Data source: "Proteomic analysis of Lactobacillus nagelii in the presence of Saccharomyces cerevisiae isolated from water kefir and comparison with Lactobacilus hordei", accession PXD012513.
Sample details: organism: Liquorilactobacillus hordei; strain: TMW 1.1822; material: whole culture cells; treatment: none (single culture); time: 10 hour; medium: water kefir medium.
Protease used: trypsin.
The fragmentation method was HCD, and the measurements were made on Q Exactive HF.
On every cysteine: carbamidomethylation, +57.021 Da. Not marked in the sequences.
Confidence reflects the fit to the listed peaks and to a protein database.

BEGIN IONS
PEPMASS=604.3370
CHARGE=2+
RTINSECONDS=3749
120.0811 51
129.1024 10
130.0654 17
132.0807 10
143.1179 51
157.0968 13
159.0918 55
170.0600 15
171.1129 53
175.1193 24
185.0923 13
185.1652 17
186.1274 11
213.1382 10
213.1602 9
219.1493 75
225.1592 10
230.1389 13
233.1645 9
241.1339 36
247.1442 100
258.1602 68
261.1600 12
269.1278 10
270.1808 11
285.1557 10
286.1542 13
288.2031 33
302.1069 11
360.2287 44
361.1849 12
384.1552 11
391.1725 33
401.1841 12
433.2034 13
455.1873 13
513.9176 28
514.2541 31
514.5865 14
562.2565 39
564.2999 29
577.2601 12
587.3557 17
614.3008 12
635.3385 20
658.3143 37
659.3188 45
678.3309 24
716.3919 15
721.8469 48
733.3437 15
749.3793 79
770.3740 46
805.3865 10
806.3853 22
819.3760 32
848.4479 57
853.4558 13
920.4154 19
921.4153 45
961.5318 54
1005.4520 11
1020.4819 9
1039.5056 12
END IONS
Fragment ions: 120.0811 = immonium F, 129.1024 = y1-H2O, 219.1493 = a2, 247.1442 = b2, 285.1557 = internal VNA, 360.2287 = b3, 564.2999 = y6, 635.3385 = y7, 749.3793 = y8, 848.4479 = y9, 961.5318 = y10
Candidate: VFLVNAGSSSVK
Confidence: 90%
Elemental formula: C54H90N14O17; Error: -1.2 ppm; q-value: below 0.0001; From protein: Acetate kinase (ackA, A0A3S6QMF0); Location: 4-15; Species: Liquorilactobacillus hordei; Order taken from the database: V1-F2, G7-K12
Further peaks fit a co-eluting peptide: GIVPSGASTGEHEAVELR, charge 3, m/z 603.64; its peaks: 171.1129 = b2, 175.1193 = y1, 270.1808 = b3, 288.2031 = y2, 587.3557 = y5, 716.3919 = y6, 853.4558 = y7